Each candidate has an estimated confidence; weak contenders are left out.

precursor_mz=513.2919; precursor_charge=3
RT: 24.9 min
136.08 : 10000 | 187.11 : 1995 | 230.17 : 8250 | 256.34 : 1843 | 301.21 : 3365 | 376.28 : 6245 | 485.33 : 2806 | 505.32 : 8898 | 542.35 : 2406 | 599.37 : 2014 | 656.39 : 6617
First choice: [+229.1629]-ALAGGGYDVEK[+229.1629] [99%]
Elemental formula: C63[13C]8H114N14[15N]2O21 | Calculated mass: 1536.8554 Da | Explained intensity: 93% | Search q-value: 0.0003 | Stretches of unproven order: L2-A3, Y7-V9
Labelled peaks:
immonium Y: 136.08
tag ion: 230.17
b1: 301.21
y1: 376.28
b3: 485.33
y2: 505.32
b4: 542.35
b5: 599.37
b6: 656.39

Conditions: Sample source (organism): Danio rerio. The sample: material: testis; time: 21 days exposure. The peptides come from proteins digested with trypsin. Analysis was carried out on Q Exactive.